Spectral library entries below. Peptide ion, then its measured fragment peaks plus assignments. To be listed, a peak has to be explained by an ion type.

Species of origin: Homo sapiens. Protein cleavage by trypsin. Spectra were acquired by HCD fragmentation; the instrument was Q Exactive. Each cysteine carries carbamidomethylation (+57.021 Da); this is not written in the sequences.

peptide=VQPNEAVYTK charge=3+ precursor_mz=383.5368
84.045	269	imm(E-H2O)
84.081	280	imm(K-NH3)
102.055	351	imm(E)
116.070	54	y2-NH3^2+
129.102	429	y1-H2O
130.086	59	y1-NH3
136.075	333	imm(Y)
147.112	157	y1
211.106	78	b2-NH3
228.133	261	b2
230.149	271	y2-H2O
248.159	77	y2
323.132	56	internal-PNE-H2O
341.145	647	internal-PNE
393.211	999	y3-H2O
411.222	84	y3
412.181	167	internal-PNEA
439.228	106	b4
452.232	132	y8-H2O^2+
492.281	480	y4-H2O
510.288	95	y4
563.317	96	y5-H2O
568.270	296	b5
639.305	104	b6
Confidence: very high